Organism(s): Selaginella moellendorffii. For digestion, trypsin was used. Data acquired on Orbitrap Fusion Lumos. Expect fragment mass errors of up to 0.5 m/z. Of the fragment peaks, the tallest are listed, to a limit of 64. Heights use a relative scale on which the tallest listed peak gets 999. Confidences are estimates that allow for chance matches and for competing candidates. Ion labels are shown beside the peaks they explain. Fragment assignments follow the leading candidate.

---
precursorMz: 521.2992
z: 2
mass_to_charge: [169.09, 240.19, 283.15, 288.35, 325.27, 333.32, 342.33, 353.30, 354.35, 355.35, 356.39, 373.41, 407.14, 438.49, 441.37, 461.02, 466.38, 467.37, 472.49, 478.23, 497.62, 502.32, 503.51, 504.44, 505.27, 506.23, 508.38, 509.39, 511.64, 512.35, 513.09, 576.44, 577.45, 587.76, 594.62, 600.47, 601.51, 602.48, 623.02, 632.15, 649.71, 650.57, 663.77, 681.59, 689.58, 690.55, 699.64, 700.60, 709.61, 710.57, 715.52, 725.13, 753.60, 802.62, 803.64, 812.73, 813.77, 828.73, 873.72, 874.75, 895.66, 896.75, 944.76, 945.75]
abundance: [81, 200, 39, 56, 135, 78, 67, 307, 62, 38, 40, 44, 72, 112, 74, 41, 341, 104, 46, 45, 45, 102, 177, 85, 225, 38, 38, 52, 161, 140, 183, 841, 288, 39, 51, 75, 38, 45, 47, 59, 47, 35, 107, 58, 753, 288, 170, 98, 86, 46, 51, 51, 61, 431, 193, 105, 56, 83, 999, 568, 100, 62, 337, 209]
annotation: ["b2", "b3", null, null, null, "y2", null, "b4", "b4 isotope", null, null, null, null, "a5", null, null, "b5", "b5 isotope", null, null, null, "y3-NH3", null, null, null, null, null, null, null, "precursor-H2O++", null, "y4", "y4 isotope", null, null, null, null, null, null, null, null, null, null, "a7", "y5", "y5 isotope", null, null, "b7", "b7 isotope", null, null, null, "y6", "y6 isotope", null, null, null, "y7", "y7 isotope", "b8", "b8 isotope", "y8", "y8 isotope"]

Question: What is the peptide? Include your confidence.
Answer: PAALLGWWK 99%

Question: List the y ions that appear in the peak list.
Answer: y2, y4, y5, y6, y7 and y8.

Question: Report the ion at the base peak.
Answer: m/z 873.72 represents y7, namely the last 7 residues (ALLGWWK), charge 1+.

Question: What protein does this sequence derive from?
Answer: Laminin G domain-containing protein (SELMODRAFT_445106, D8SFM0), residues 537 to 545; it is shared, with other genes numbering 2.